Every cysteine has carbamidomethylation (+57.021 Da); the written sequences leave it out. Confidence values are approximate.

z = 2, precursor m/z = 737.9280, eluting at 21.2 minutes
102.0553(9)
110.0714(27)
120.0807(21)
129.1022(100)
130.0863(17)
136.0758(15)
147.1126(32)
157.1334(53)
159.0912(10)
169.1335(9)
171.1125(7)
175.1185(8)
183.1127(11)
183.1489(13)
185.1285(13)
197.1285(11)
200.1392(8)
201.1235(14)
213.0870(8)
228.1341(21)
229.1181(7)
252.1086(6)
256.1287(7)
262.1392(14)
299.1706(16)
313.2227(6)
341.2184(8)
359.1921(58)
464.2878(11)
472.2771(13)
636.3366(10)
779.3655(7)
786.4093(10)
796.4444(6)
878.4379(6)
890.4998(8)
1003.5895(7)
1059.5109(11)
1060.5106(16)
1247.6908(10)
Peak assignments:
102.0553	immonium E
120.0807	immonium F
129.1022	y1-H2O
130.0863	y1-NH3
147.1126	y1
262.1392	y2
359.1921	y3
472.2771	y4
796.4444	y7-NH3
890.4998	b8
1003.5895	b9
1247.6908	y11
Proposed peptide: KVSFTVEVLLPDK
Confidence: 99%
Chemical formula: C69H115N15O20; Calculated mass: 1473.8443 Da; Matched intensity: 46%; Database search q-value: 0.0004; Protein's organism: Mus musculus; Residues the ladder does not order: K1-V2, S3-V8

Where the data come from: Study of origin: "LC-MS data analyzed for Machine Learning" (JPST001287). Sample from Mus musculus. Liver homogenized in phase-transfer surfactant, reduced (TCEP), alkylated (iodoacetamide), digested with trypsin and Lys-C, StageTip C18 desalted; optional light/heavy dimethyl labelling; nanoLC (EASY-nLC 1000, C18) with Q Exactive MS/MS. Cleavage enzyme: trypsin. Acquired on Q Exactive.